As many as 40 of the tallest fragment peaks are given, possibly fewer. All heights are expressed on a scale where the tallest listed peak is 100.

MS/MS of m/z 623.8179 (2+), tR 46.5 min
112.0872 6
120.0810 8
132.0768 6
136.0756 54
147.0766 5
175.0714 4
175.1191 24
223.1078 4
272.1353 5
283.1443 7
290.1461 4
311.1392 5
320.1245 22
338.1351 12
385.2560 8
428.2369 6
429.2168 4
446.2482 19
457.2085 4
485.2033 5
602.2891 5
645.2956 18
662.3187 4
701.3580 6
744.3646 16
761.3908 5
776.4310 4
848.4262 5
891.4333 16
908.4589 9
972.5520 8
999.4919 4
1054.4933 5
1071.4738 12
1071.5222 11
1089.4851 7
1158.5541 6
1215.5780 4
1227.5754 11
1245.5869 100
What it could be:
* NC[Carbamidomethyl]PVYIDPIR (prob. 0.90)
Chemical formula: C55H87N15O16S
Mass error: +2.9 ppm
Explained intensity: 23%
Order taken from the database: N1-C2, P3-V4, Y5-D7, P8-I9
Marked peaks: 175.1191 y1 +R, 385.2560 y3 +PI, 776.4310 y6 +YID, 972.5520 y8 +PV, 1054.4933 b9-H2O, 112.0872 immonium R-NH3, 136.0756 immonium Y

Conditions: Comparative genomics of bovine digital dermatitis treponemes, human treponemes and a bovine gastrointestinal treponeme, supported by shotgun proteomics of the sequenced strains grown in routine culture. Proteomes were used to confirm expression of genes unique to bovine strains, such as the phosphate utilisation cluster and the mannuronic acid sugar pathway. Sample conditions: organism: Treponema phagedenis; material: cell pellet. The proteins underwent trypsin digestion. Spectra from Q Exactive.